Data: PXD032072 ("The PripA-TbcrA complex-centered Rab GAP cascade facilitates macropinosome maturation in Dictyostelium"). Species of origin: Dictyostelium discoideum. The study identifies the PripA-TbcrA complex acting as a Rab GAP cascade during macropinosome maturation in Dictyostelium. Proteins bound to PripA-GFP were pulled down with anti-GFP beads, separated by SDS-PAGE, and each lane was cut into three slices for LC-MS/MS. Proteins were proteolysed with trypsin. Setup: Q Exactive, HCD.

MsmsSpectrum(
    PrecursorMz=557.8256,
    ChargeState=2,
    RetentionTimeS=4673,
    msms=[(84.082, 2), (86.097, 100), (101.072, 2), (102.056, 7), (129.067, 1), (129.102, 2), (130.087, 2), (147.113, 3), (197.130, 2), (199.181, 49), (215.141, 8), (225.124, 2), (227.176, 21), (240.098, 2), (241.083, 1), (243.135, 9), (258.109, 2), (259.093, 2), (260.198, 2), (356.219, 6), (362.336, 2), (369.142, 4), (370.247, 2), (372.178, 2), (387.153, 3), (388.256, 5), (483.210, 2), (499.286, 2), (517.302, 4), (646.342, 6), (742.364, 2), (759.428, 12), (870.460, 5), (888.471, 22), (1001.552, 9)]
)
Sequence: ILELEEQLK
Estimated confidence: firm, 99%
PTMs: none
Precursor mass error: +7.6 ppm
Share of listed intensity explained: 97%
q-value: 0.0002
Observed mass: 1113.637 Da
Residues whose order the peaks leave open: none
Ions assigned: 84.082 [immonium K-NH3], 86.097 [immonium L/I], 101.072 [immonium Q], 102.056 [immonium E], 129.102 [y1-H2O], 130.087 [y1-NH3], 147.113 [y1], 199.181 [a2], 215.141 [internal-LE-CO], 225.124 [internal-LE-H2O], 227.176 [b2], 240.098 [internal-EQ-H2O], 241.083 [internal-EE-H2O], 243.135 [internal-LE], 258.109 [internal-EQ], 259.093 [internal-EE], 260.198 [y2], 356.219 [b3], 369.142 [internal-EEQ-H2O], 370.247 [y3-H2O], 372.178 [internal-ELE], 387.153 [internal-EEQ], 388.256 [y3], 499.286 [y4-H2O], 517.302 [y4], 646.342 [y5], 759.428 [y6], 870.460 [y7-H2O], 888.471 [y7], 1001.552 [y8]